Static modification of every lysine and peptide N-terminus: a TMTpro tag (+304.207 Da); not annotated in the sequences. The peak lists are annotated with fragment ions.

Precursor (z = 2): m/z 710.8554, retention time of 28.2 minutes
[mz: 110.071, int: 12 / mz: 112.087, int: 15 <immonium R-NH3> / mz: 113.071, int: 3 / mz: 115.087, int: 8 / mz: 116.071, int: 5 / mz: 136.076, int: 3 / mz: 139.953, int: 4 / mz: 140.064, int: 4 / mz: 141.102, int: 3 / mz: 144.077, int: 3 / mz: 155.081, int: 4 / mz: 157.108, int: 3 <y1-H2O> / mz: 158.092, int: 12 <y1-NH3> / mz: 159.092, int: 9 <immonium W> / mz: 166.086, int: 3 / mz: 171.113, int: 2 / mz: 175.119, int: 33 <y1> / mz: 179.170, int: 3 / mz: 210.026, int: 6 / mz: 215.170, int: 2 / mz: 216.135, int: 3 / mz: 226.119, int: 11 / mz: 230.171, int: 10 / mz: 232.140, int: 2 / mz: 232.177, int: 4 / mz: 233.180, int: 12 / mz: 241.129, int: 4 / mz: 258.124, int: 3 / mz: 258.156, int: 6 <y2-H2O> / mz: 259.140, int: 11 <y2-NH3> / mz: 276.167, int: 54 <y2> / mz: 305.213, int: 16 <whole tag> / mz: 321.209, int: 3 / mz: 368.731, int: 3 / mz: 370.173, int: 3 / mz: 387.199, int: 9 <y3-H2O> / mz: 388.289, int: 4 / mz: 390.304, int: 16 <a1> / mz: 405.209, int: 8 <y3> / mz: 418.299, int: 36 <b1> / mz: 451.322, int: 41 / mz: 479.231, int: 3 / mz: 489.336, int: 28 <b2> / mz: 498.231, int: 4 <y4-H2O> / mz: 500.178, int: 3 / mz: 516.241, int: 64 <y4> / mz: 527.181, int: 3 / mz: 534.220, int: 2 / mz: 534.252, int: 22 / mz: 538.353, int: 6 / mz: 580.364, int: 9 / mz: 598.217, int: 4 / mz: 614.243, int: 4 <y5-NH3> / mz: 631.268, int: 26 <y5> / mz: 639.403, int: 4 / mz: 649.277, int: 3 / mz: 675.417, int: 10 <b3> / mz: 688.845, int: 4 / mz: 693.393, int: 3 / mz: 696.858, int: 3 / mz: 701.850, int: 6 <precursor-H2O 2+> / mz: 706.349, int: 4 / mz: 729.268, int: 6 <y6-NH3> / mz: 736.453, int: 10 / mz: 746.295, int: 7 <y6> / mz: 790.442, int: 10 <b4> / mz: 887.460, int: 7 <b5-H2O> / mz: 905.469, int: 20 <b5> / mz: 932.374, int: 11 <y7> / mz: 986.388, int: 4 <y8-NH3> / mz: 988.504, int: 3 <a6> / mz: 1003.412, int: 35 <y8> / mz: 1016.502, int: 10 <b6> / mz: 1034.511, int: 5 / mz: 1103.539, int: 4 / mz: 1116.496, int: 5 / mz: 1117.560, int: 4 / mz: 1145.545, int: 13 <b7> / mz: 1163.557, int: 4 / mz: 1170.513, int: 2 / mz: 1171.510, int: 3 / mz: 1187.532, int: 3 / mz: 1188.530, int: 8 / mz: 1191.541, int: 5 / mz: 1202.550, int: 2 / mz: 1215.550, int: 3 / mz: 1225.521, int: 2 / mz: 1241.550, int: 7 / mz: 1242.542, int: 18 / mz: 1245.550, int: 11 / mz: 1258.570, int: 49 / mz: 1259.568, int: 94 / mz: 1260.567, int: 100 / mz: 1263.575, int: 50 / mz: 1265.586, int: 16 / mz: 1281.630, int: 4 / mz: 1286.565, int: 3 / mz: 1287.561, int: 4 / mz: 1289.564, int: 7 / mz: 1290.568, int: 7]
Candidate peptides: {"IAWDDE[Dehydrated]ETR": "45%", "IAWDDEE[Dehydrated]TR": "40%"}
Positional isomers that this scan does not fully resolve.

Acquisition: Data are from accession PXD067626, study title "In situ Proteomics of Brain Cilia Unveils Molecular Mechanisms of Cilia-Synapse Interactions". The sample material stems from Mus musculus. Proteins were subjected to digestion with trypsin. Note that fragmentation was by HCD.